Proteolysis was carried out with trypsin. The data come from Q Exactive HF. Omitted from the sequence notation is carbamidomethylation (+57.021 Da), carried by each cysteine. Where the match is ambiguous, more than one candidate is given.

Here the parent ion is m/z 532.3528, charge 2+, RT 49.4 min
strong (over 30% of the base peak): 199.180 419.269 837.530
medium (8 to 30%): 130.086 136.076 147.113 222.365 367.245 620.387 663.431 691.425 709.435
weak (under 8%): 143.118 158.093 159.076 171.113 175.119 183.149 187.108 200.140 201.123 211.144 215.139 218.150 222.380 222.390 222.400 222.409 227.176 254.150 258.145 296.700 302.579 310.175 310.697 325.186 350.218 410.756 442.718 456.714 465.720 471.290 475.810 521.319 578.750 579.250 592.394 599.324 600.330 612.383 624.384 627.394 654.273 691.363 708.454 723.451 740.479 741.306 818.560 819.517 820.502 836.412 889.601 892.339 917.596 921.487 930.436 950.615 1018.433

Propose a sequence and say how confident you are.
  LLPLRPGVAK, probability 99%

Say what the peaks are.
147.11 is y1, 218.15 is y2, 471.29 is y5, 627.39 is y6, 740.48 is y7, 837.53 is y8, 419.27 is y8^2, 950.62 is y9, 475.81 is y9^2, 227.18 is b2, 917.60 is b9, 130.09 is y1-NH3, 200.14 is y2-H2O, 201.12 is y2-NH3, 723.45 is y7-NH3, 820.50 is y8-NH3, 410.76 is y8-NH3^2, 199.18 is a2, 889.60 is a9, 143.12 is int(VA-CO), 171.11 is int(VA), 183.15 is int(LP-CO), 211.14 is int(LP), 254.15 is int(PGV), 325.19 is int(PGVA), 367.25 is int(PLR), 521.32 is int(PLRPG), 620.39 is int(PLRPGV)

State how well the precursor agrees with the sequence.
Against the calculated m/z of 532.3530, the error is -0.3 ppm.